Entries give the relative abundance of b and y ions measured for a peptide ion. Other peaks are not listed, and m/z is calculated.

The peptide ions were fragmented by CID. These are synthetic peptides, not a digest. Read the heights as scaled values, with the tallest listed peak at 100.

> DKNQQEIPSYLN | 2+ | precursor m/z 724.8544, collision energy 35
-----
409.208 [1] (y3)
486.231 [1] (b4)
593.293 [85] (y5)
602.286 [8] (b10++)
614.289 [3] (b5)
658.828 [37] (b11++)
667.341 [8] (y11++)
706.377 [19] (y6)
743.332 [8] (b6)
835.420 [3] (y7)
856.416 [100] (b7)
953.469 [1] (b8)
963.478 [3] (y8)
1040.501 [2] (b9)
1203.564 [4] (b10)
1205.580 [7] (y10)
-----

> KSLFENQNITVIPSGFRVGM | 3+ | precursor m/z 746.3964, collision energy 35
-----
306.148 [1] (y3)
425.716 [25] (y8++)
462.249 [2] (y4)
482.258 [10] (y9++)
537.783 [2] (b9++)
582.316 [4] (y11++)
588.306 [4] (b10++)
605.329 [3] (b5)
609.318 [3] (y5)
637.841 [35] (b11++)
638.858 [8] (y12++)
666.339 [6] (y6)
694.383 [94] (b12++)
695.879 [28] (y13++)
719.372 [6] (b6)
753.371 [5] (y7)
786.425 [4] (b14++)
814.936 [2] (b15++)
816.930 [2] (y15++)
850.424 [100] (y8)
888.470 [3] (b16++)
954.985 [1] (y17++)
963.508 [14] (y9)
966.521 [14] (b17++)
1016.055 [4] (b18++)
1044.565 [4] (b19++)
1055.043 [1] (y19++)
1062.576 [2] (y10)
1074.558 [2] (b9)
1163.624 [2] (y11)
1175.605 [1] (b10)
1274.674 [4] (b11)
1387.758 [8] (b12)
-----

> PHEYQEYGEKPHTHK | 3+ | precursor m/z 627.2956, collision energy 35
-----
235.119 [32] (b2)
284.172 [2] (y2)
310.169 [1] (y5++)
364.162 [6] (b3)
374.217 [3] (y6++)
385.219 [4] (y3)
467.249 [3] (y8++)
474.198 [2] (b7++)
502.709 [2] (b8++)
522.278 [2] (y4)
527.225 [4] (b4)
548.780 [38] (y9++)
567.230 [2] (b9++)
613.302 [3] (y10++)
619.331 [29] (y5)
655.283 [4] (b5)
677.331 [3] (y11++)
747.426 [7] (y6)
748.334 [9] (b12++)
758.863 [28] (y12++)
784.326 [29] (b6)
798.857 [6] (b13++)
823.384 [100] (y13++)
867.387 [35] (b14++)
876.469 [19] (y7)
891.913 [15] (y14++)
933.490 [4] (y8)
947.389 [5] (b7)
1004.411 [2] (b8)
1096.553 [2] (y9)
1133.453 [12] (b9)
1261.548 [2] (b10)
-----

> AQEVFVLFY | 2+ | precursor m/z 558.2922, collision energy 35
-----
182.081 [15] (y1)
200.103 [1] (b2)
329.150 [25] (y2)
428.214 [28] (b4)
442.234 [68] (y3)
541.302 [88] (y4)
575.282 [65] (b5)
674.351 [100] (b6)
688.370 [32] (y5)
787.435 [24] (b7)
916.482 [3] (y7)
934.503 [39] (b8)
-----

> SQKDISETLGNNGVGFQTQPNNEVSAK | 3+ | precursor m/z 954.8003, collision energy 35
-----
305.182 [4] (y3)
404.250 [3] (y4)
429.719 [2] (y8++)
459.220 [2] (b4)
533.293 [3] (y5)
544.273 [3] (y10++)
572.304 [7] (b5)
587.291 [1] (b11++)
608.302 [3] (y11++)
647.336 [2] (y6)
659.336 [3] (b6)
672.823 [1] (b13++)
681.836 [3] (y12++)
710.347 [4] (y13++)
722.357 [5] (b14++)
750.868 [2] (b15++)
759.881 [3] (y14++)
761.379 [3] (y7)
788.378 [15] (b7)
824.402 [3] (b16++)
845.413 [7] (y16++)
858.432 [100] (y8)
888.432 [10] (b17++)
889.426 [8] (b8)
902.435 [4] (y17++)
930.945 [37] (y18++)
938.955 [6] (b18++)
986.490 [20] (y9)
987.487 [15] (y19++)
1002.510 [27] (b9)
1038.011 [13] (y20++)
1059.532 [4] (b10)
1087.538 [26] (y10)
1102.533 [5] (y21++)
1108.533 [1] (b21++)
1146.049 [9] (y22++)
1165.554 [2] (b22++)
1173.575 [6] (b11)
1202.591 [2] (y23++)
1215.596 [11] (y11)
1230.075 [1] (b23++)
1260.104 [2] (y24++)
1279.609 [7] (b24++)
1287.618 [5] (b12)
1324.151 [4] (y25++)
1344.639 [3] (b13)
1358.644 [4] (b26++)
1362.665 [3] (y12)
1419.686 [20] (y13)
1443.707 [12] (b14)
1500.729 [3] (b15)
1575.776 [1] (y15)
1647.797 [3] (b16)
1775.856 [1] (b17)
-----

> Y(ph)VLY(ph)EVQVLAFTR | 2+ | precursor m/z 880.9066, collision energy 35
-----
276.167 [2] (y2)
343.105 [12] (b2)
353.716 [4] (y6++)
423.235 [30] (y3)
456.189 [12] (b3)
467.279 [4] (y8++)
494.272 [74] (y4)
531.801 [10] (y9++)
607.356 [100] (y5)
653.316 [8] (y10++)
699.219 [14] (b4)
706.425 [31] (y6)
709.858 [54] (y11++)
759.392 [5] (y12++)
828.262 [46] (b5)
834.483 [67] (y7)
927.330 [49] (b6)
933.552 [30] (y8)
1055.389 [87] (b7)
1062.594 [36] (y9)
1154.457 [72] (b8)
1267.541 [57] (b9)
1305.624 [31] (y10)
1338.578 [30] (b10)
1418.708 [5] (y11)
1485.647 [19] (b11)
1517.776 [11] (y12)
1586.694 [13] (b12)
-----

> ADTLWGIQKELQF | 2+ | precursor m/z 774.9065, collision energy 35
-----
288.119 [2] (b3)
294.145 [13] (y2)
401.203 [6] (b4)
407.229 [4] (y3)
453.258 [3] (y7++)
481.769 [2] (y8++)
536.271 [3] (y4)
571.796 [14] (b10++)
574.809 [3] (y9++)
587.282 [11] (b5)
628.338 [42] (b11++)
631.351 [3] (y10++)
644.304 [6] (b6)
664.366 [12] (y5)
681.874 [5] (y11++)
692.367 [100] (b12++)
739.388 [9] (y12++)
757.388 [34] (b7)
792.425 [11] (y6)
885.446 [6] (b8)
905.509 [4] (y7)
962.531 [17] (y8)
1013.541 [7] (b9)
1142.584 [21] (b10)
1148.610 [10] (y9)
1255.668 [53] (b11)
1383.727 [2] (b12)
-----

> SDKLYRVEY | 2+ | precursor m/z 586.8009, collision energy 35
-----
182.081 [3] (y1)
203.066 [2] (b2)
311.124 [2] (y2)
331.161 [7] (b3)
382.208 [3] (b6++)
410.192 [1] (y3)
431.743 [2] (b7++)
444.245 [35] (b4)
485.771 [87] (y7++)
496.264 [57] (b8++)
543.285 [7] (y8++)
566.293 [21] (y4)
607.309 [6] (b5)
729.357 [100] (y5)
763.410 [10] (b6)
842.441 [69] (y6)
862.478 [13] (b7)
970.536 [4] (y7)
991.521 [8] (b8)
-----